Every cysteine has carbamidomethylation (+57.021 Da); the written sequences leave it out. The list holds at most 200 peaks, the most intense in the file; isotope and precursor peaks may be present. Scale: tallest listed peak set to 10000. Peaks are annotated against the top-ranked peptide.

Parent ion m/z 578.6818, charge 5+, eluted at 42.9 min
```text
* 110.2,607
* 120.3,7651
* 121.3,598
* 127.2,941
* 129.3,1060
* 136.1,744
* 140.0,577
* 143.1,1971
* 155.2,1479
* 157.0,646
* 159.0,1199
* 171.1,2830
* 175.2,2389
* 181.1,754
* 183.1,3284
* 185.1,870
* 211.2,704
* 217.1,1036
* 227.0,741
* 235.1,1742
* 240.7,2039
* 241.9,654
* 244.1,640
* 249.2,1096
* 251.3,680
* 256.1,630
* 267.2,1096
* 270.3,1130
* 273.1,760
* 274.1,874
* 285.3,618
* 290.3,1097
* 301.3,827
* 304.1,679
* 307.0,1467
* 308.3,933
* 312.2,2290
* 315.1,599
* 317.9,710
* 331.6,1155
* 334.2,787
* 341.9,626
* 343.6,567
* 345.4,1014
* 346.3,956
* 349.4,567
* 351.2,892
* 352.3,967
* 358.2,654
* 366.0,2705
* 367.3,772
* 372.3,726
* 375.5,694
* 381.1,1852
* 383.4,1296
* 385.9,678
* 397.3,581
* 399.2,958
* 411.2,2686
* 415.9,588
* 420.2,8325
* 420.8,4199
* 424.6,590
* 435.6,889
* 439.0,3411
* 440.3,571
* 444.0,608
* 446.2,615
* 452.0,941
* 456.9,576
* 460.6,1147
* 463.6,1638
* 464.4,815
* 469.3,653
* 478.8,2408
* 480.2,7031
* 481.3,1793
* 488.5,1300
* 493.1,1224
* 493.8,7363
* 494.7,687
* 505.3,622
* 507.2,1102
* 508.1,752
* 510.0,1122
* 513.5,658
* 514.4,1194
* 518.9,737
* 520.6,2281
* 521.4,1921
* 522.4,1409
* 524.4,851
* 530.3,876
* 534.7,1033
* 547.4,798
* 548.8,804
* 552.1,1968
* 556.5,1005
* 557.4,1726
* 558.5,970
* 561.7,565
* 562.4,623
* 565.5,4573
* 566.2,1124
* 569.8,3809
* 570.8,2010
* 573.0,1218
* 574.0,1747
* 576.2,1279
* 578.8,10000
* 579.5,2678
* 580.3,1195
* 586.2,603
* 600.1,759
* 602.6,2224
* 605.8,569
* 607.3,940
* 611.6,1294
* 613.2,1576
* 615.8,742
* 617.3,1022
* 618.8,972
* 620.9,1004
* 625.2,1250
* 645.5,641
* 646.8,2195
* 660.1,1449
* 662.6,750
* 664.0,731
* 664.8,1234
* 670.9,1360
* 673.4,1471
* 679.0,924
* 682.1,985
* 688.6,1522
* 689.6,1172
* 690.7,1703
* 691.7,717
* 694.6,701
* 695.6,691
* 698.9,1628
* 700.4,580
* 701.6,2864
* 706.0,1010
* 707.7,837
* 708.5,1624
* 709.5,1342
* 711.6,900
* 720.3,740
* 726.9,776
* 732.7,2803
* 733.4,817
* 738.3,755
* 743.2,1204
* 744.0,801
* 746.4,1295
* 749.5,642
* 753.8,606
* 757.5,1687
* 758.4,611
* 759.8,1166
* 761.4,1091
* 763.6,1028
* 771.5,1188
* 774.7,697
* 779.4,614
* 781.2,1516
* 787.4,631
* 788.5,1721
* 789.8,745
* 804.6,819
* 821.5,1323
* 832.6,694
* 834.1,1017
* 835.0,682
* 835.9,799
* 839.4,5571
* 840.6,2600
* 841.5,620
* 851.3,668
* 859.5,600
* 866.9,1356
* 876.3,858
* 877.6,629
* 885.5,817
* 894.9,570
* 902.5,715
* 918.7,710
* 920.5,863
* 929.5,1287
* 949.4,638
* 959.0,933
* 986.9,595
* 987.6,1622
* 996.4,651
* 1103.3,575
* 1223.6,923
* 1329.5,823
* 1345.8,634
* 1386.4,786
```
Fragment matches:
* 110.2 = imm. H
* 120.3 = imm. F
* 175.2 = y1
* 185.1 = b2
* 312.2 = y2
* 383.4 = y3
* 411.2 = y7^2+
* 480.2 = y4
* 481.3 = y4 isotope
* 565.5 = b5
* 708.5 = y6
* 732.7 = b13^2+
* 749.5 = b7
* 821.5 = y7
* 834.1 = b15^2+
* 918.7 = y8
* 1223.6 = y11
Peptide: SPHENPSVETRTESDTFGPIEVPAHR
Certainty: 98%
Modified residues: none
Calculated mass: 2888.3689 Da
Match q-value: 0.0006
Protein match: Fumarate hydratase class II (fumC, A0AAX3W8Y6)
Organism: Methylorubrum extorquens
Neutral mass: 2888.373 Da
Order taken from the database: S1-P2, H3-N5, P6-S7, V8-E13, S14-D15, T16-G18, E21-V22

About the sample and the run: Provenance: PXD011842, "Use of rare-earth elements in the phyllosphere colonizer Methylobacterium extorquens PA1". Sampled organism(s): Methylorubrum extorquens PA1. Recorded for this sample: strain: PA1; material: bacterial cells. Enzyme used for proteolysis: trypsin. The instrument was Orbitrap Fusion, and the fragmentation method was HCD. Fragment masses are of low resolution, good to about 0.5 m/z.